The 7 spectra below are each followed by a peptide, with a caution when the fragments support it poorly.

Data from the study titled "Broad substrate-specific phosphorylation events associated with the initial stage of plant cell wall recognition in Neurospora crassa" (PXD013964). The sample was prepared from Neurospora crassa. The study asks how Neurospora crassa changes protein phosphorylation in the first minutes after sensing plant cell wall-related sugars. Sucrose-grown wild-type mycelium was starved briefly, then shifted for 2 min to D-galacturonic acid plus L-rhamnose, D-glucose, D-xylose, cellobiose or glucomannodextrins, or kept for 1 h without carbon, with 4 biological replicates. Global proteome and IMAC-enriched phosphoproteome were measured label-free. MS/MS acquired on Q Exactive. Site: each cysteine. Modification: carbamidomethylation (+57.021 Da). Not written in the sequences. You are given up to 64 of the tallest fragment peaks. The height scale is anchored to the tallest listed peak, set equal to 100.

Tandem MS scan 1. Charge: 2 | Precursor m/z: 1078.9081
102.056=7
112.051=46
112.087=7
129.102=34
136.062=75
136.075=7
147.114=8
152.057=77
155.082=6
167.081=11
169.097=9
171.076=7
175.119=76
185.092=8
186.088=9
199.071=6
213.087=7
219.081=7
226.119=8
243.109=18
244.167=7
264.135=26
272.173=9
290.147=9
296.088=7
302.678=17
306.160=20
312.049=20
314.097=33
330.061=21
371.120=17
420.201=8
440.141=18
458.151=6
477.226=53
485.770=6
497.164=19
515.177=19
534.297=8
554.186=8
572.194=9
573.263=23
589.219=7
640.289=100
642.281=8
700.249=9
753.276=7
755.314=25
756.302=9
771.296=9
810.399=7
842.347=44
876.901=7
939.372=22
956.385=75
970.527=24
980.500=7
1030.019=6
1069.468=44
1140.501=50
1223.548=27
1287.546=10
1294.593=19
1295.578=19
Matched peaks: -
Leading candidate: unknown
Observed mass: 2155.802 Da

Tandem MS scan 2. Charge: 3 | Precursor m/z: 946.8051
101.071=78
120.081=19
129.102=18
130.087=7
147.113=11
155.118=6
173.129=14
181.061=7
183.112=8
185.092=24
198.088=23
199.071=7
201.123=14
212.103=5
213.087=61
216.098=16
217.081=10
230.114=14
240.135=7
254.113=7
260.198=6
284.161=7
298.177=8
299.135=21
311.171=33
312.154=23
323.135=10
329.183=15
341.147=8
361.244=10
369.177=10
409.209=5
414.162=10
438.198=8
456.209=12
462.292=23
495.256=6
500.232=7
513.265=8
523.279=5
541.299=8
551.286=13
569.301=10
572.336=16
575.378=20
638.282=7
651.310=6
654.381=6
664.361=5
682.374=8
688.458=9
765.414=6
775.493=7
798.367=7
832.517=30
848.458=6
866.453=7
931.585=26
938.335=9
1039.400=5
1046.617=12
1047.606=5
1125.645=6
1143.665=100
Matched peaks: {"147.113": "y(1) +K", "260.198": "y(2) +L", "361.244": "y(3) +T", "462.292": "y(4) +T", "575.378": "y(5) +L", "688.458": "y(6) +I", "775.493": "y(7) +S", "832.517": "y(8) +G", "931.585": "y(9) +V", "1046.617": "y(10) +D", "1143.665": "y(11) +P", "572.336": "y(11)++", "201.123": "b(2) +LS", "329.183": "b(3) +Q", "513.265": "b(5) +PS", "129.102": "y(1)-H2O", "130.087": "y(1)-NH3", "1125.645": "y(11)-H2O", "183.112": "b(2)-H2O", "311.171": "b(3)-H2O", "312.154": "b(3)-NH3", "409.209": "b(4)-NH3", "495.256": "b(5)-H2O", "173.129": "a(2)", "185.092": "int. PS", "198.088": "int. SQ-H2O", "199.071": "int. DT-H2O", "212.103": "int. TQ-H2O", "213.087": "int. PD", "216.098": "int. SQ", "217.081": "int. DT", "230.114": "int. TQ", "298.177": "int. SIP", "369.177": "int. PDVG", "456.209": "int. PDVGS", "500.232": "int. PSSLD", "569.301": "int. PDVGSI", "101.071": "imm. Q", "1047.606": "y(10) isotope"}
Leading candidate: LSQPSSS(+79.97)PSSLDTQSIPDVGSILTTLK (toss-up); alternatively LSQPSSSPSSLDTQS(+79.97)IPDVGSILTTLK (long shot); alternatively LSQPSSSPSSLDT(+79.97)QSIPDVGSILTTLK (long shot); alternatively LSQPSSSPS(+79.97)SLDTQSIPDVGSILTTLK (long shot)
Observed mass: 2837.393 Da

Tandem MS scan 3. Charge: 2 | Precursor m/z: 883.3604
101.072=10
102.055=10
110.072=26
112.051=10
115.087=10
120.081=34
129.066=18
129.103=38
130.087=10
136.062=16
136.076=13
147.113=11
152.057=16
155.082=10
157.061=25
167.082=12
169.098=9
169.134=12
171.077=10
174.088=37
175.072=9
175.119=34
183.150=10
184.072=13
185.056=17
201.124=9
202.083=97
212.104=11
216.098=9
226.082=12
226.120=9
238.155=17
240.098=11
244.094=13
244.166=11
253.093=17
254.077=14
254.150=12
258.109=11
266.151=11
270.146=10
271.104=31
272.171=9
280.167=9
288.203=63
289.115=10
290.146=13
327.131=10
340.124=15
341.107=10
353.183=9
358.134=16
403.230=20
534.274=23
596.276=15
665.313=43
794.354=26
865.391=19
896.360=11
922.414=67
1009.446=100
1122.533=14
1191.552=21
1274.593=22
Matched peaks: {"288.203": "y(2) +RL", "403.230": "y(3) +D", "534.274": "y(4) +M", "665.313": "y(5) +M", "794.354": "y(6) +E", "865.391": "y(7) +A", "922.414": "y(8) +G", "1009.446": "y(9) +S", "1122.533": "y(10) +L", "202.083": "b(2) +NS", "289.115": "b(3) +S", "1191.552": "y(11)-H3PO4", "596.276": "y(11)-H3PO4++", "184.072": "b(2)-H2O", "185.056": "b(2)-NH3", "271.104": "b(3)-H2O", "358.134": "b(4)-H2O", "174.088": "a(2)", "101.072": "int. GA-CO", "129.066": "int. GA", "157.061": "int. SS-H2O", "175.072": "int. SS", "201.124": "int. LS", "216.098": "int. SGA", "240.098": "int. GAE-H2O", "258.109": "int. GAE", "102.055": "imm. E"}
Leading candidate: NSSSTS(+79.97)LSGAEMMDRL (very likely)
Precursor mass error: +0.2 ppm
Observed mass: 1764.706 Da

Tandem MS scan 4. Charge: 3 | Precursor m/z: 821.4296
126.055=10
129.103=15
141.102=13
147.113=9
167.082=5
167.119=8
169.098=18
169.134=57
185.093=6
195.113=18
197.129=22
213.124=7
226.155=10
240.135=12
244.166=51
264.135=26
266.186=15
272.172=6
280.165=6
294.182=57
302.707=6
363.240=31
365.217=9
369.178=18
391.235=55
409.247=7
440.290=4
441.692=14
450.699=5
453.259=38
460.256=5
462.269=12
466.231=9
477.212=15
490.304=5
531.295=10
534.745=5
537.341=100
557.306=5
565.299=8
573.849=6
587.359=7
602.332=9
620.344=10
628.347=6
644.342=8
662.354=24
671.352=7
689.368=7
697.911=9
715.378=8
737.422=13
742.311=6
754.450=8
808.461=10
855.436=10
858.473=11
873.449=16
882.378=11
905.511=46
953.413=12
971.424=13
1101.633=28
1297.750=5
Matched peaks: {"147.113": "y(1) +K", "244.166": "y(2) +P", "440.290": "y(4) +PV", "537.341": "y(5) +P", "737.422": "y(7) +AE", "808.461": "y(8) +A", "905.511": "y(9) +P", "453.259": "y(9)++", "1101.633": "y(11) +PV", "1297.750": "y(13) +PV", "697.911": "y(14)++ +P", "185.093": "b(2) +SP", "369.178": "b(4) +SP", "466.231": "b(5) +P", "662.354": "b(7) +PV", "971.424": "b(10) +AS(+79.97)A", "129.103": "y(1)-H2O", "226.155": "y(2)-H2O", "167.082": "b(2)-H2O", "644.342": "b(7)-H2O", "715.378": "b(8)-H2O", "882.378": "b(9)-H2O", "873.449": "b(10)-H3PO4", "953.413": "b(10)-H2O", "141.102": "int. AP-CO", "167.119": "int. PP-CO", "169.098": "int. AP", "169.134": "int. PV-CO", "195.113": "int. PP", "197.129": "int. PV", "240.135": "int. PAA", "294.182": "int. PPV", "365.217": "int. PPVA", "391.235": "int. PPPV", "462.269": "int. PPPVA", "490.304": "int. PPVPV", "565.299": "int. PVPAAE", "587.359": "int. PPPVPV"}
Leading candidate: SPSPPPVAS(+79.97)APPPVPVPAAEPPVPK (toss-up); alternatively S(+79.97)PSPPPVASAPPPVPVPAAEPPVPK (long shot); alternatively SPS(+79.97)PPPVASAPPPVPVPAAEPPVPK (long shot)
Observed mass: 2461.267 Da

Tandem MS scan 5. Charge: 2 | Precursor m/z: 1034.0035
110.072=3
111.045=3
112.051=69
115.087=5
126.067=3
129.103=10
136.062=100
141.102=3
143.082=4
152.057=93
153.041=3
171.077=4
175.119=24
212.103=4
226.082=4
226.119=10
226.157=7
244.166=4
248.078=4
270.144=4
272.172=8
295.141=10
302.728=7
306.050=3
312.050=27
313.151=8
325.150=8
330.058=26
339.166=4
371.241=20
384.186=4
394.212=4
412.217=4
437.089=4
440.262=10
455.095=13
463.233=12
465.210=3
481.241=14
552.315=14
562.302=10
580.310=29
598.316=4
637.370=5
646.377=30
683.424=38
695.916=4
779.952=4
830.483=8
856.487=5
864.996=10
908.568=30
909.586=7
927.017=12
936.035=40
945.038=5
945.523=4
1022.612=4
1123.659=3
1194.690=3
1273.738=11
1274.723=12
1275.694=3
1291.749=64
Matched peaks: {"175.119": "y(1) +R", "371.241": "y(3) +PV", "683.424": "y(6) +PSK", "908.568": "y(8) +PK", "1022.612": "y(9) +N", "1123.659": "y(10) +T", "1194.690": "y(11) +A", "1291.749": "y(12) +P", "646.377": "y(12)++", "695.916": "y(13)++ +V", "143.082": "b(2) +AA", "1273.738": "y(12)-H2O", "1274.723": "y(12)-NH3", "637.370": "y(12)-H2O++", "779.952": "y(15)-H3PO4++", "830.483": "y(16)-H3PO4++", "212.103": "b(3)-H3PO4", "313.151": "b(4)-H3PO4", "412.217": "b(5)-H3PO4", "115.087": "a(2)", "270.144": "int. PAT", "384.186": "int. PATN", "481.241": "int. PATNP", "909.586": "y(8) isotope"}
Leading candidate: AAS(+79.97)TVS(+79.97)VPATNPKPSKPVR (very likely); alternatively AAST(+79.97)VS(+79.97)VPATNPKPSKPVR (long shot)
Precursor mass error: -1.8 ppm
Observed mass: 2065.992 Da

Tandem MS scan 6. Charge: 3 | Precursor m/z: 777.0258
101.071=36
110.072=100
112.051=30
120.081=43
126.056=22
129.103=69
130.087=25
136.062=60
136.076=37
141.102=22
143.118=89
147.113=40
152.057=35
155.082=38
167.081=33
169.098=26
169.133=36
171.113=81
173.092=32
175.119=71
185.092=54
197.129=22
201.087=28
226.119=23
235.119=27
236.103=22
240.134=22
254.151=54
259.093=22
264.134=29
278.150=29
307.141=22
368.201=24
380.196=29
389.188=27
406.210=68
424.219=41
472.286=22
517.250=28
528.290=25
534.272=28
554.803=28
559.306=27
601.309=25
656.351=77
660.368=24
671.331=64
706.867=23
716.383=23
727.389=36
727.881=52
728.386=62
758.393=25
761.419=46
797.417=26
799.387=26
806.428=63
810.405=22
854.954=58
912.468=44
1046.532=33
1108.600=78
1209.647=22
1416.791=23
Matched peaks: -
Leading candidate: none found
Observed mass: 2328.056 Da

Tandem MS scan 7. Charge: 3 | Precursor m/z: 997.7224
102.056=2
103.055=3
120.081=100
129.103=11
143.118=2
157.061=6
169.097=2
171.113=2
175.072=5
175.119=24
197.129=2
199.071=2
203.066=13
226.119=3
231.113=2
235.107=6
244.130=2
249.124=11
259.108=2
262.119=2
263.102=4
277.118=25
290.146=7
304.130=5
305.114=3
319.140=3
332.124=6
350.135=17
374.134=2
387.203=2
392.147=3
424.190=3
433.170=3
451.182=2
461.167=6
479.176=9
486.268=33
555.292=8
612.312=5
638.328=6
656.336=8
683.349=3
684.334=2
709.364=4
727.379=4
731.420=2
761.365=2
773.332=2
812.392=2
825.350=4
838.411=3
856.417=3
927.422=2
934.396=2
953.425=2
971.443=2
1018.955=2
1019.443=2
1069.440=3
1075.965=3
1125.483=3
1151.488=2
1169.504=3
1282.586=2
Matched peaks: -
Leading candidate: no reliable match
Observed mass: 2990.145 Da